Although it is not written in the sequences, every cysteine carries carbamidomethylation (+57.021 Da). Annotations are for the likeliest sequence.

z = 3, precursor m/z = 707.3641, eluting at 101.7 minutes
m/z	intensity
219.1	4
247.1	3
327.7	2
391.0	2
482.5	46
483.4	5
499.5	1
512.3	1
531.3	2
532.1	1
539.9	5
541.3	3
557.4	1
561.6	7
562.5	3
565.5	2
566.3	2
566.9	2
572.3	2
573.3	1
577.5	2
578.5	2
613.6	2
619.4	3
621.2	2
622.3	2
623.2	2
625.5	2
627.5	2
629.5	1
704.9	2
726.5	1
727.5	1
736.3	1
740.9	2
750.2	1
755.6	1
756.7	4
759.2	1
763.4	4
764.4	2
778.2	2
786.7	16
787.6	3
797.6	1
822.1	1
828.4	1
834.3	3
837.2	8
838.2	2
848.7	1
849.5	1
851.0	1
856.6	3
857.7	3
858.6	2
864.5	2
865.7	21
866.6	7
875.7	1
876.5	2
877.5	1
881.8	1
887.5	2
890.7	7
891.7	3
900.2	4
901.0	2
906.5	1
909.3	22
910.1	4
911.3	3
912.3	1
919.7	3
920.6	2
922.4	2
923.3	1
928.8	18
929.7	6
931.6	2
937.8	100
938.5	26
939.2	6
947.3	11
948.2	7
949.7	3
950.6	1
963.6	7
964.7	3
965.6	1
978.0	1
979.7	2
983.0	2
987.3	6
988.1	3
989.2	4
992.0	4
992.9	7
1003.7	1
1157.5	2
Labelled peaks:
a2: 219.1
b2: 247.1
y8 2+: 482.5
y9 2+: 539.9
y4: 541.3
y13 2+: 786.7
y14 2+: 837.2
y15 2+: 865.7
y16 2+: 909.3
y17-H2O 2+ or y17-NH3 2+: 928.8
y17 2+: 937.8
y8: 963.6
y8 M+1: 964.7
y18 2+: 987.3
Likeliest peptide: M(ox)VGSGTYNSEDPLVLPIRR
Confidence in the match: very high
Mods: oxidation on M1; Elemental formula: C91H150N26O30S; Precursor mass error: -1.3 ppm; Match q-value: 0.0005; From protein: Stress response protein (B9G79_17175, A0A1Z3NCK0); Stretches of unproven order: Y7-E10, P12-L15, P16-R19

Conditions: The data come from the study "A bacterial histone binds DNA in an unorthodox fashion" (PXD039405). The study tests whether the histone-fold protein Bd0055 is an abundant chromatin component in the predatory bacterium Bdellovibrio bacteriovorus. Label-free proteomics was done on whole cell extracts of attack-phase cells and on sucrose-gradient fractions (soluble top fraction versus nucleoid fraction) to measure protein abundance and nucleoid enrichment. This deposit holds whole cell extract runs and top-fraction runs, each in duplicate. Digestion protease: trypsin. Note that fragmentation was by CID. MS2 resolution: low (0.5 m/z tolerance).